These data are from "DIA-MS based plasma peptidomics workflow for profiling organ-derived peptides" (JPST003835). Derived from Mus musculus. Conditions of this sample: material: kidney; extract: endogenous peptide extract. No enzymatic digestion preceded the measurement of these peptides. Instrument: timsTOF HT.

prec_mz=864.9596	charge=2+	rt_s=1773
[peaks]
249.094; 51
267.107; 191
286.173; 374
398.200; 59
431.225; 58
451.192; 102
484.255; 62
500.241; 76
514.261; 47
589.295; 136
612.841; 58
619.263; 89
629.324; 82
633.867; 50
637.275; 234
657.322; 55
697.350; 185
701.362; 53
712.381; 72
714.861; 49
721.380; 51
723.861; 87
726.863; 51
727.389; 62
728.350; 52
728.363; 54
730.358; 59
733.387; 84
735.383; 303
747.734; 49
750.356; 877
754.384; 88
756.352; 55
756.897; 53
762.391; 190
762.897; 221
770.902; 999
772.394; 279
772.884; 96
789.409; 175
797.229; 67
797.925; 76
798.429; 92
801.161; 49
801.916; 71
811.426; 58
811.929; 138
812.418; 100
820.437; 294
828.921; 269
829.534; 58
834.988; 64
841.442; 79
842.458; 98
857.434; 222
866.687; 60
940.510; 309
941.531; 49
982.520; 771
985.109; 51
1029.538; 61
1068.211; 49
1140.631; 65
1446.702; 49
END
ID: KSSQPEALVSLTNNAVA
Confidence in the match: 99%
Chemical formula: C73H125N21O27 | Calculated monoisotopic mass: 1727.9054 Da | Precursor mass error: -0.4 ppm | Intensity explained: 35% | Bonds covered: 9 of 16 | Protein: Short/branched chain specific acyl-CoA dehydrogenase, mitochondrial (Acadsb, Q9DBL1) | Location: 34-50 | Protein's organism: Mus musculus | Order not fixed by the main ion series: K1-Q4, P5-E6, S10-L11, T12-N14
Ions assigned: b4 = 431.225; y6 = 589.295; a6 = 629.324; b6 = 657.322; b7 = 728.363; b14++ = 735.383; b15-NH3++ = 762.391; b15-NH3++ isotope = 762.897; b15++ = 770.902; y8 = 789.409; b16-H2O++ = 811.426; b16-NH3++ = 811.929; b16++ = 820.437; b8 = 841.442; b9 = 940.510; b11 = 1140.631